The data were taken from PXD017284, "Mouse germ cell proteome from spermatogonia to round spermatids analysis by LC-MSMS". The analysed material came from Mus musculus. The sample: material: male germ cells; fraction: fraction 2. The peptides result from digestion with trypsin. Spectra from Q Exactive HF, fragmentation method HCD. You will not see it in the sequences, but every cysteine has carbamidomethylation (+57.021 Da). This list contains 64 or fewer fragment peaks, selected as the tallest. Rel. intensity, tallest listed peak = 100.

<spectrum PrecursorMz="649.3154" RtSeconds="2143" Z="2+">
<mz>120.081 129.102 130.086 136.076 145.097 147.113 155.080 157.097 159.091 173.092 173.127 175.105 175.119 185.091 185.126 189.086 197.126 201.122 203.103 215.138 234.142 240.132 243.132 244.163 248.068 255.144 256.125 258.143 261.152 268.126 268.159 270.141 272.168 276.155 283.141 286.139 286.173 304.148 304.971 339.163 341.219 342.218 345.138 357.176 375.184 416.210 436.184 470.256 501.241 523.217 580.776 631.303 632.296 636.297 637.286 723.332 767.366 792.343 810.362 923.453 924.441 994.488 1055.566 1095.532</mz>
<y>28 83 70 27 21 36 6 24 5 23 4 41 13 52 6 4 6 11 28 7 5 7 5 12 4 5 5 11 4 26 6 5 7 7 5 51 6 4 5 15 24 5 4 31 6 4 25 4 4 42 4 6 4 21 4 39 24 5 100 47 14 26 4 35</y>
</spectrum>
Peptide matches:
1. TTTALSSLSCEK, probability 99%
Elemental formula: C52H92N14O22S | Error: -5.3 ppm | Explained intensity: 72% | Backbone bonds with an ion: 10 of 11 | Source protein: DNA repair and recombination protein RAD54B (Rad54b, Q6PFE3) | Species: Mus musculus | Order taken from the database: none
Peak identities: y1 = 147.11 | y2 = 276.16 | y3 = 436.18 | y4 = 523.22 | y5 = 636.30 | y6 = 723.33 | y7 = 810.36 | y8 = 923.45 | y9 = 994.49 | y10 = 1095.53 | b2 = 203.10 | b3 = 304.15 | b4 = 375.18 | y1-H2O = 129.10 | y1-NH3 = 130.09 | y2-H2O = 258.14 | y7-H2O = 792.34 | b2-H2O = 185.09 | b3-H2O = 286.14 | b4-H2O = 357.18 | b5-H2O = 470.26 | a2 = 175.11 | internal TA-CO = 145.10 | internal TA-H2O = 155.08 | internal TA = 173.09 | internal LS-CO = 173.13 | internal AL = 185.13 | internal LS = 201.12 | internal SC = 248.07 | internal TAL = 286.17